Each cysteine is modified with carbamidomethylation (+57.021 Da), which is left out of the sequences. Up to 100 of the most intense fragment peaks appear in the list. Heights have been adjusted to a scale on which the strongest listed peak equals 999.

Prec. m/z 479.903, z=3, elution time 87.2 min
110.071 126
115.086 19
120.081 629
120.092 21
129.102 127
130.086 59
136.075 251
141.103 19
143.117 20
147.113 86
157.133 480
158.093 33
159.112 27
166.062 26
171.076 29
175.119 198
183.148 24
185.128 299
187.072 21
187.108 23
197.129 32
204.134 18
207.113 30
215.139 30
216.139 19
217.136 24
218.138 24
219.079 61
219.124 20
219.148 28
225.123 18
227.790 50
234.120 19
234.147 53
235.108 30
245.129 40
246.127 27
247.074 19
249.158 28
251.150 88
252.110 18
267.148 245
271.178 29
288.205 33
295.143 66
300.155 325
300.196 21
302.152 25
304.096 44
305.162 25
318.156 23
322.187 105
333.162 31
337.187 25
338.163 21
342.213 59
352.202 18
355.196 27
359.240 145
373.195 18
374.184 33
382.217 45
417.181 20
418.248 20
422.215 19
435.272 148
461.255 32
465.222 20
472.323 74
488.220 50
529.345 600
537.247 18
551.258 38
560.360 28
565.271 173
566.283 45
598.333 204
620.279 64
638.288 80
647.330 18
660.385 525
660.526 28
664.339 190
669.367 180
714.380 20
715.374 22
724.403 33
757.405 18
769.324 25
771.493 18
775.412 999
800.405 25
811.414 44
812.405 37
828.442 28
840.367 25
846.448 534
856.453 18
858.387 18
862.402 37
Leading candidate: IHNGESMAYLFR (confidence 99%)
PTMs: none
Monoisotopic mass: 1436.6871 Da
Intensity explained: 26%
Cleavages seen: 9 of 11
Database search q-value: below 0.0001
Protein: Phosphoribosyl pyrophosphate synthase-associated protein 1 (Prpsap1, Q9D0M1)
Protein positions: 339-350
Precursor neutral mass: 1436.687 Da
Identified fragments: 110.07 -> immonium H | 120.08 -> immonium F | 136.08 -> immonium Y | 158.09 -> y1-17 | 175.12 -> y1 | 218.14 -> y3^2 | 251.15 -> b2 | 305.16 -> y2-17 | 322.19 -> y2 | 418.25 -> y3-17 | 422.22 -> b4 | 435.27 -> y3 | 551.26 -> b5 | 598.33 -> y4 | 620.28 -> b6-18 | 638.29 -> b6 | 669.37 -> y5 | 769.32 -> b7 | 800.41 -> y6 | 840.37 -> b8
Apparently also in the isolation window: LADMGIAIR (2+), giving 185.13 -> b2 | 288.21 -> y2 | 300.16 -> b3 | 359.24 -> y3 | 472.32 -> y4 | 488.22 -> b5 | 529.35 -> y5 | 660.39 -> y6 | 775.41 -> y7 | 846.45 -> y8

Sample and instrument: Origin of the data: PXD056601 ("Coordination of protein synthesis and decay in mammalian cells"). Organism of origin: Mus musculus. Peptides were produced with trypsin as the protease. Spectra from Orbitrap Exploris 480, fragmentation method HCD.